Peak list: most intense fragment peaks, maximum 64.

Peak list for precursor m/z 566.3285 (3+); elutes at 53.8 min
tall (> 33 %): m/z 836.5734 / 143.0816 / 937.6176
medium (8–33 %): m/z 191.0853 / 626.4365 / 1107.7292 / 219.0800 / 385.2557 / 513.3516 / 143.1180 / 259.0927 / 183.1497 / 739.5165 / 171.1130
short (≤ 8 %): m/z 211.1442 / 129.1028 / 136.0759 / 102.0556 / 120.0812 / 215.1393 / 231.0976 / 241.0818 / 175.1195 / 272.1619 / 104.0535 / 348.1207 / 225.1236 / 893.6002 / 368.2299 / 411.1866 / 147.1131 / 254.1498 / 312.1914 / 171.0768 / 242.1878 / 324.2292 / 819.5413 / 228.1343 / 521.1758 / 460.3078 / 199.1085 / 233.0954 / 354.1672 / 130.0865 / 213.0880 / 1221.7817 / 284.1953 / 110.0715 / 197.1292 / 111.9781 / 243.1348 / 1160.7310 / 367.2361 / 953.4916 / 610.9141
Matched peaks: {"175.12": "y1 +R", "385.26": "y3 +PI", "513.35": "y4 +K", "626.44": "y5 +I", "739.52": "y6 +I", "836.57": "y7 +P", "937.62": "y8 +T", "1107.73": "y10 +GI", "610.91": "y11 2+ +L", "219.08": "b2 +SM", "348.12": "b3 +E", "368.23": "y3-NH3", "819.54": "y7-NH3", "460.31": "y8-H2O 2+", "191.09": "a2", "143.12": "int LG-CO", "171.11": "int LG", "183.15": "int PI-CO", "197.13": "int IT-H2O", "199.11": "int TP", "211.14": "int PI", "215.14": "int IT", "225.12": "int EL-H2O", "231.10": "int EE-CO", "241.08": "int EE-H2O", "242.19": "int IK", "243.13": "int EL", "254.15": "int GIT-H2O", "259.09": "int EE", "272.16": "int GIT", "284.20": "int LGI", "312.19": "int ITP", "324.23": "int PII", "102.06": "immonium E", "104.05": "immonium M"}
Proposed peptide: SMEELGITPIIKPIR
Certainty: confident, 99%
Modifications: none
Molecular formula: C76H133N19O22S
Error: +2.6 ppm
Intensity explained: 79%
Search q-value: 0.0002
Protein: Peptidase T (pepT, S5ZNZ6)
Position in protein: 343-357
Residues the ladder does not order: S1-M2, G6-I7, P13-I14

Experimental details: Comparative genomics of bovine digital dermatitis treponemes, human treponemes and a bovine gastrointestinal treponeme, supported by shotgun proteomics of the sequenced strains grown in routine culture. Proteomes were used to confirm expression of genes unique to bovine strains, such as the phosphate utilisation cluster and the mannuronic acid sugar pathway. Recorded for this sample: organism: Treponema pedis; material: cell pellet. The sample was digested using trypsin. Measured on Q Exactive.